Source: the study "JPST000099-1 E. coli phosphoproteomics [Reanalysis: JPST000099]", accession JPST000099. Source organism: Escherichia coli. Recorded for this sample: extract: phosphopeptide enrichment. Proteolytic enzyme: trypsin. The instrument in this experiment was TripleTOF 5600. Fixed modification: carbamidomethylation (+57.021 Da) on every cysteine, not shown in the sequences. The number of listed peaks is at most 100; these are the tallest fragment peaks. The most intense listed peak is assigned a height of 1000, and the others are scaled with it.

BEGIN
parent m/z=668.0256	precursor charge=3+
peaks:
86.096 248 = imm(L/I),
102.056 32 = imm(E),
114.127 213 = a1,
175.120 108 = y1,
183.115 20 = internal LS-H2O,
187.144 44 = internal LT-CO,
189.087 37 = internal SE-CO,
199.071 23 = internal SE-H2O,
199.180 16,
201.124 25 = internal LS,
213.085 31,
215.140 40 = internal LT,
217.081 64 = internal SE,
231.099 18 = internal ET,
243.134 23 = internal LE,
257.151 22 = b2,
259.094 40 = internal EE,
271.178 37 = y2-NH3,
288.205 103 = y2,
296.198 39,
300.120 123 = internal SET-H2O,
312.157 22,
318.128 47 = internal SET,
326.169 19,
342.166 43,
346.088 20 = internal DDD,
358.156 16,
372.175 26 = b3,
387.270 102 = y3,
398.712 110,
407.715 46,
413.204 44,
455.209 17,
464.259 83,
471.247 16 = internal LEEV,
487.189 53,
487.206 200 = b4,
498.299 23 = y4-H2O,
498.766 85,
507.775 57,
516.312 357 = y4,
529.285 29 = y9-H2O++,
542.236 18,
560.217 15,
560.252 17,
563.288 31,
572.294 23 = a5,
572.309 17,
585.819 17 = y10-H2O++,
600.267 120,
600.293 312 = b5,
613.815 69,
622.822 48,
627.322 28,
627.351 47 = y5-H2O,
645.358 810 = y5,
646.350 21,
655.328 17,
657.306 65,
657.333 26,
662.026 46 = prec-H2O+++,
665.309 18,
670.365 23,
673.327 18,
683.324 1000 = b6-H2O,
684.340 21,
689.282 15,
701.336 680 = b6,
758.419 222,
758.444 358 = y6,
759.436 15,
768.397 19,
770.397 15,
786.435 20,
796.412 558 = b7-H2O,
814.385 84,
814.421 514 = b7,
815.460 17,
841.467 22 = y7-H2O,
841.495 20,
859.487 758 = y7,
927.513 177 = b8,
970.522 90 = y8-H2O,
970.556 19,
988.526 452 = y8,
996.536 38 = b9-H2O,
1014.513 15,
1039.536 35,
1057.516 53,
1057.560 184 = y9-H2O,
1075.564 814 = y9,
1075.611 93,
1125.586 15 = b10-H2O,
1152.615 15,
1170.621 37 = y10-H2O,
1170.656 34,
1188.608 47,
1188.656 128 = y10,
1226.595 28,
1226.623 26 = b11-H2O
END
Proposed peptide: (+28.03)-IDDDLTLLSETLEEVLR (90%)
PTMs: dimethylation on the N-terminus; Formula: C87H148N20O33; Precursor error: +1.6 ppm; Backbone bonds with an ion: 15 of 16; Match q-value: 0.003; Taxon: Escherichia coli